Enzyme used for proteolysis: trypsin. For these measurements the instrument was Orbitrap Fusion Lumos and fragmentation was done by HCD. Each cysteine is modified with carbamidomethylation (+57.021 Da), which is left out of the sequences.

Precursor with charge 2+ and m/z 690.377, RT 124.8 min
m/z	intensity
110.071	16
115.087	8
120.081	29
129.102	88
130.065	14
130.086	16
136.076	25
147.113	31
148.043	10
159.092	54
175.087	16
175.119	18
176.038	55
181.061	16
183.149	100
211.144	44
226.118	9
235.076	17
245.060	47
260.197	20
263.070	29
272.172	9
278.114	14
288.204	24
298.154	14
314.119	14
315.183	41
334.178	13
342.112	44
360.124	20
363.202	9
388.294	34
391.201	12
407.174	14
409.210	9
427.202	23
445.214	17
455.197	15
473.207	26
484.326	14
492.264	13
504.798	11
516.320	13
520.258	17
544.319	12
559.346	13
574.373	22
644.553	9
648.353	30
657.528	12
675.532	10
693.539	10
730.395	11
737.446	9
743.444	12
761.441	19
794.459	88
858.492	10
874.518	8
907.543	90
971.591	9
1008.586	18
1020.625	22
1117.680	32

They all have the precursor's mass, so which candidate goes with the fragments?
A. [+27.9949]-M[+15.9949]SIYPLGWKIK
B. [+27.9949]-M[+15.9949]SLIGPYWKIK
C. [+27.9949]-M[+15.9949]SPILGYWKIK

Candidate C: [+27.9949]-M[+15.9949]SPILGYWKIK. Looking at matched b and y ions, we get 8 for A, 9 for B and 14 for C.

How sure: fairly confident, 85%
Annotated peaks:
- y1-H2O, 129.102
- y1-NH3, 130.086
- Y immonium, 136.076
- y1, 147.113
- a1, 148.043
- W immonium, 159.092
- b1, 176.038
- internal PI-CO, 183.149
- internal PI, 211.144
- a2, 235.076
- b2-H2O, 245.060
- y2, 260.197
- b2, 263.070
- internal WK, 315.183
- internal LGY, 334.178
- b3-H2O, 342.112
- b3, 360.124
- y3, 388.294
- internal GYW, 407.174
- b4-CH4SO, 409.210
- a4, 445.214
- b4-H2O, 455.197
- b4, 473.207
- internal LGYW, 520.258
- internal PILGY, 544.319
- y9²⁺, 559.346
- y4, 574.373
- internal PILGYW, 730.395
- y5, 737.446
- y6, 794.459
- y7, 907.543
- y8, 1020.625
- y9, 1117.680